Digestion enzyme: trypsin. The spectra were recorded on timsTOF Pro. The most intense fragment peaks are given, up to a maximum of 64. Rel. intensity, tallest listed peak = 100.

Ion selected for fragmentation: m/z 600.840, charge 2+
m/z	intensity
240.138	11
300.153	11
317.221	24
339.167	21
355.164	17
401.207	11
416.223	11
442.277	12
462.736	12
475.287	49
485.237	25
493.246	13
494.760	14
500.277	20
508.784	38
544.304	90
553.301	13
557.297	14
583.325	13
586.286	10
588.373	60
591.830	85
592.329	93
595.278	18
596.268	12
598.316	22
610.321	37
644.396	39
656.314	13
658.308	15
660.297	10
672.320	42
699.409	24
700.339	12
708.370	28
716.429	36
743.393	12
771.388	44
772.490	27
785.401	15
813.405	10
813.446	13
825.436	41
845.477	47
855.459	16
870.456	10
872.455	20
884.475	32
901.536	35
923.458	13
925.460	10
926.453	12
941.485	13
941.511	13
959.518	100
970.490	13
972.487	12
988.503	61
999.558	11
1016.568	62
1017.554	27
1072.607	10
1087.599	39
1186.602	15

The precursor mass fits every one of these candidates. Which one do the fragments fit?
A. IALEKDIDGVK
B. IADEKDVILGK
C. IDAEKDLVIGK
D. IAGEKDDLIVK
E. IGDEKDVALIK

B, IADEKDVILGK.

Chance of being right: 0.90
Matched peaks: 317.22 y(3); 644.40 y(6); 772.49 y(7); 901.54 y(8); 1016.57 y(9); 508.78 y(9)^2; 1087.60 y(10); 544.30 y(10)^2; 300.15 b(3); 557.30 b(5); 672.32 b(6); 771.39 b(7); 884.48 b(8); 500.28 y(9)-NH3^2; 743.39 a(7); 591.83 parent-H2O^2; 592.33 parent-NH3^2